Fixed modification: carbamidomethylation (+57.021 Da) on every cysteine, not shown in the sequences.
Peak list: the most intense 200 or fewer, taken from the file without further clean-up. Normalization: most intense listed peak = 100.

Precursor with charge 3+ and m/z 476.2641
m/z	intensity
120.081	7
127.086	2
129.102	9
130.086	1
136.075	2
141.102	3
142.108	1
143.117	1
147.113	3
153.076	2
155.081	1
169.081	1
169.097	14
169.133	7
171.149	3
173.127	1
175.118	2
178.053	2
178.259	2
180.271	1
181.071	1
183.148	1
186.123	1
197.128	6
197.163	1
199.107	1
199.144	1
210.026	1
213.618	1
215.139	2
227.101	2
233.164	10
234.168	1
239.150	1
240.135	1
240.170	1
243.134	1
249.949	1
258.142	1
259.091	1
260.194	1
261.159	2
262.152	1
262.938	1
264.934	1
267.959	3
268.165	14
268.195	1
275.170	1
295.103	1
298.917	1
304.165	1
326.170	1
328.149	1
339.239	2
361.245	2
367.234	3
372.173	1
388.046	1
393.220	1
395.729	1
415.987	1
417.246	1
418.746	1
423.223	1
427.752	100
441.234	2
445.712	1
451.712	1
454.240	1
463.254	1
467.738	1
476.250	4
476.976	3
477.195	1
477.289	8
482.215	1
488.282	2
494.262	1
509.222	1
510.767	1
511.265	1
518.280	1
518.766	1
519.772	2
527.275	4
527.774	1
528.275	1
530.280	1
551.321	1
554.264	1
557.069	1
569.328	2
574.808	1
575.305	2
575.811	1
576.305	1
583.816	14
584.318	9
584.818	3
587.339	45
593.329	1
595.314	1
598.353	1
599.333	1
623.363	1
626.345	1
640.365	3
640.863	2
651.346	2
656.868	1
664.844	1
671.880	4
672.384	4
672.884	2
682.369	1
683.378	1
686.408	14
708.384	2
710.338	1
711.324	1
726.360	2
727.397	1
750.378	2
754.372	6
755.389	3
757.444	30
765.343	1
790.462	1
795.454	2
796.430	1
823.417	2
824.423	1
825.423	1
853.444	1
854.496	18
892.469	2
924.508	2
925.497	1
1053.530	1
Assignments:
147.113,y1
275.170,y2
682.369,y5
795.454,y6
924.508,y7
1053.530,y8
527.275,y8++
583.816,y9++
640.365,y10++
261.159,b2
129.102,y1-H2O
130.086,y1-NH3
258.142,y2-NH3
454.240,y7-NH3++
518.766,y8-NH3++
574.808,y9-H2O++
575.305,y9-NH3++
727.397,b6-H2O
233.164,a2
120.081,immonium F
234.168,a2 M+1
527.774,y8++ M+1
528.275,y8++ M+2
575.811,y9-NH3++ M+1
584.318,y9++ M+1
584.818,y9++ M+2
640.863,y10++ M+1
683.378,y5 M+1
Proposed sequence: FILEEINRHQK
Estimated probability: 90%
Formula: C64H103N19O18 | Precursor error: -1.7 ppm | Backbone bonds with an ion: 8 of 10 | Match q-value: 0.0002 | Protein: Cytochrome P450 2C70 (Cyp2c70, Q91W64) | Position in protein: 242-252 | Precursor neutral mass: 1425.770 Da | Order not shown by the fragments: N7-H9

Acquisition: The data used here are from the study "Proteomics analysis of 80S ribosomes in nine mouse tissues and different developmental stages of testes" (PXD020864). The sample is from Mus musculus. Experimental condition: material: liver; time: adult; extract: 80S ribosome (monosome) proteins. The proteins were cleaved with trypsin. Spectra were recorded on Orbitrap Fusion Lumos using HCD fragmentation.